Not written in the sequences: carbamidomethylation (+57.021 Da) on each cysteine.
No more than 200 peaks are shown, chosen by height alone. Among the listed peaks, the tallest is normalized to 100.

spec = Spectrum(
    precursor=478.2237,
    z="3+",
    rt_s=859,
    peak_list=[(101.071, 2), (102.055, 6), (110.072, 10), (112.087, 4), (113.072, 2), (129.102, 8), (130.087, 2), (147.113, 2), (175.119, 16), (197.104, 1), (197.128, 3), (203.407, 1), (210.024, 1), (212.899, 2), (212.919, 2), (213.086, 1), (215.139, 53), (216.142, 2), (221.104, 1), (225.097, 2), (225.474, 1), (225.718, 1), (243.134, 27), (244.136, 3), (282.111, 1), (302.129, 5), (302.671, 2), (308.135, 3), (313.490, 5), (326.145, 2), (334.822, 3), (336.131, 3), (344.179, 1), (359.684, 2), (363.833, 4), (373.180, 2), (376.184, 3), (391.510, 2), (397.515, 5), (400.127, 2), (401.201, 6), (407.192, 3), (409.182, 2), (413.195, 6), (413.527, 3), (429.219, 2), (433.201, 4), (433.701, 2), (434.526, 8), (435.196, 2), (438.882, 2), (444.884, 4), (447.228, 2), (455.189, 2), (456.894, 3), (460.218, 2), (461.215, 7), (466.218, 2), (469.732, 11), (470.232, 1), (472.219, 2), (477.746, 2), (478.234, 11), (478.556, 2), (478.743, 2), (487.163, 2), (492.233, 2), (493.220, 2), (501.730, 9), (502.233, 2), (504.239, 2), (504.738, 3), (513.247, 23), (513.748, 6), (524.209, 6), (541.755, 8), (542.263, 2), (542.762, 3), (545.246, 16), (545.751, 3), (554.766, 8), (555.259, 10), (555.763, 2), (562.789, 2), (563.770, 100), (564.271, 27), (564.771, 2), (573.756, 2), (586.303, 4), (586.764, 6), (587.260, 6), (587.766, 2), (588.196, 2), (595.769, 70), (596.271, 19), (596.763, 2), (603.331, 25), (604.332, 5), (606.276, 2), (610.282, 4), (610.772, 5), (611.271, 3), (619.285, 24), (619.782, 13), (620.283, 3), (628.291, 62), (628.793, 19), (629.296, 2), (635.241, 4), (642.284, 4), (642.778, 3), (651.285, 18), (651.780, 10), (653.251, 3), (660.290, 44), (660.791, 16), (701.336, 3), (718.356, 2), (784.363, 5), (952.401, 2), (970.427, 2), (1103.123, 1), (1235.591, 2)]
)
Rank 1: IETSHM(+15.99)DGTNRR
Match probability: 0.99
Close rivals: n/a
Calculated mass: 1431.6525 Da | Precursor error: -2.2 ppm | Explained intensity: 72% | Protein match: Nidogen-1 (Nid1, P10493)
Ions assigned: y10-CH4SO^2 at 563.770, y10^2 at 595.769, y11-CH4SO^2 at 628.291, a2 at 215.139, y11^2 at 660.290, b2 at 243.134, y10-CH4SO^2 M+1 at 564.271, y5 at 603.331, y9-CH4SO^2 at 513.247, y10^2 M+1 at 596.271, y11-CH4SO^2 M+1 at 628.793, y11-H2O^2 at 651.285, y1 at 175.119, y11^2 M+1 at 660.791, y9^2 at 545.246, y8-CH4SO^2 at 469.732, immonium H at 110.072, y8^2 at 501.730, y10-H2O^2 at 586.764, y7-CH4SO^2 at 401.201, y9-CH4SO^2 M+1 at 513.748, immonium E at 102.055, y10-H2O^2 M+1 at 587.260, y10^3 at 397.515, y5 M+1 at 604.332, y5-NH3 at 586.303, y7^2 at 433.201, immonium R-NH3 at 112.087, y9^3 at 363.833, y9^2 M+1 at 545.751, prec-CH4SO^3 at 456.894, y6-NH3 at 701.336, internal TSH-H2O at 308.135, b2 M+1 at 244.136, y6^2 at 359.684, prec-H2O^3 at 472.219, y8^2 M+1 at 502.233, internal SH at 225.097, internal GTNR at 429.219, y11-CH4SO^2 M+2 at 629.296, y10-H2O^2 M+2 at 587.766, y7^2 M+1 at 433.701, y8-NH3^2 at 493.220, internal TSH at 326.145, a2 M+1 at 216.142, internal SHM(+15.99)D at 487.163, y6 at 718.356, internal HM(+15.99)D at 400.127, internal ETSH at 455.189, y10-CH4SO^2 M+2 at 564.771, y8-CH4SO^2 M+1 at 470.232, internal SH-CO at 197.104, b3 at 344.179

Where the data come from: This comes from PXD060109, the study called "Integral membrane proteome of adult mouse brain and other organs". This sample is of Mus musculus origin. Sample conditions: genotype: wild type; material: lung; extract: integral membrane fraction (carbonate-extracted); time: adult. Proteolytic enzyme: trypsin.